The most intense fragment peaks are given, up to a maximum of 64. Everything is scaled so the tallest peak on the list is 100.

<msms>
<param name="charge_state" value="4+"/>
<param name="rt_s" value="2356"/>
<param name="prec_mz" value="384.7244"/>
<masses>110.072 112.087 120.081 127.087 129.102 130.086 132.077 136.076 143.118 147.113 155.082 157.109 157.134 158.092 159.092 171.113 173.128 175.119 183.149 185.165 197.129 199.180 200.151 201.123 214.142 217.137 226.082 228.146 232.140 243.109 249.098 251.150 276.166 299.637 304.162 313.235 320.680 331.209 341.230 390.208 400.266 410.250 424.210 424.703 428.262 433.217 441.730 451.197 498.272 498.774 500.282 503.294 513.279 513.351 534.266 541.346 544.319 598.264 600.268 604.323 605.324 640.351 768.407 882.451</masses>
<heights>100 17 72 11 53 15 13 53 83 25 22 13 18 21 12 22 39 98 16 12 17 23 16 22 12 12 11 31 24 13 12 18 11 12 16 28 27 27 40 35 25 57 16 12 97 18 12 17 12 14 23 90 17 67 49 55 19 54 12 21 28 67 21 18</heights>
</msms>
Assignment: RALSLLNQHLNTR
Confidence: 0.99
Calculated monoisotopic mass: 1534.8692 Da; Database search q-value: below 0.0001; Taxon: Dicentrarchus labrax; Measured neutral mass: 1534.868 Da; Order not shown by the fragments: R1-A2
Peak annotations:
y1: 175.12
y2: 276.17
y3: 390.21
y4: 503.29
y5: 640.35
y5(2+): 320.68
y6: 768.41
y7: 882.45
y7(2+): 441.73
y8(2+): 498.27
b2: 228.15
b3: 341.23
b4: 428.26
b5: 541.35
y1-H2O: 157.11
y1-NH3: 158.09
y7-NH3(2+): 433.22
b4-H2O: 410.25
a2: 200.15
a3: 313.24
a4: 400.27
a5: 513.35
LS-CO internal: 173.13
LS internal: 201.12
NQ internal: 243.11
HL internal: 251.15
immonium H: 110.07
immonium R-NH3: 112.09
y8(2+) M+1: 498.77

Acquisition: This one is from Dicentrarchus labrax. The digest was prepared with trypsin. Spectra were acquired on Q Exactive.